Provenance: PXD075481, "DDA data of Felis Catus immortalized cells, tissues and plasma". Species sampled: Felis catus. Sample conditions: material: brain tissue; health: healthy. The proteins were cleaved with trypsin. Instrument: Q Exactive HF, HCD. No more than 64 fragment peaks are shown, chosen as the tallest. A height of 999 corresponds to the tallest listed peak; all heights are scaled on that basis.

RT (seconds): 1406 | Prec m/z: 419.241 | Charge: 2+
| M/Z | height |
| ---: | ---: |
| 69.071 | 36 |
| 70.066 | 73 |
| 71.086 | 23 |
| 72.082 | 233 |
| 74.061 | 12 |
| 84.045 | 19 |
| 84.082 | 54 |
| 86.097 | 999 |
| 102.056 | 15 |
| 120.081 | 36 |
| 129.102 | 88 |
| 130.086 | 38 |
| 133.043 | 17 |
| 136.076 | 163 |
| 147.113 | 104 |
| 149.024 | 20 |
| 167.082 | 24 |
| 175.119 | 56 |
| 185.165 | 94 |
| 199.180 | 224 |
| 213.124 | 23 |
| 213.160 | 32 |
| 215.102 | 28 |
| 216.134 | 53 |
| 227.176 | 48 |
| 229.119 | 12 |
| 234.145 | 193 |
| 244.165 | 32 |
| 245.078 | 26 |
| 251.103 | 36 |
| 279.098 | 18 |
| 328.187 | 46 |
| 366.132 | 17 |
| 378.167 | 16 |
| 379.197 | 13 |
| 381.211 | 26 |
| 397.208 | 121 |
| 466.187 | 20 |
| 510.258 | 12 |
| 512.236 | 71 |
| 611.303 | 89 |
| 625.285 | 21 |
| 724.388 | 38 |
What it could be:
#1 ILVDYSK | secure, 99%
Modifications: none; Elemental formula: C39H64N8O12; Calculated mass: 836.4644 Da; Intensity explained: 85%; Bonds covered: 6 of 6; Order not fixed by the main ion series: none
Peak identities: {"Imm-V": 72.08, "Imm-K-NH3": 84.08, "Imm-L/I": 86.10, "y1-H2O": 129.10, "y1-NH3": 130.09, "Imm-Y": 136.08, "y1": 147.11, "internal-LV-CO": 185.17, "a2": 199.18, "internal-LV": 213.16, "internal-VD": 215.10, "y2-H2O": 216.13, "b2": 227.18, "y2": 234.15, "internal-YS": 251.10, "internal-DY": 279.10, "internal-LVD": 328.19, "internal-DYS": 366.13, "internal-VDY": 378.17, "y3-H2O": 379.20, "y3": 397.21, "y4": 512.24, "y5": 611.30, "y6": 724.39}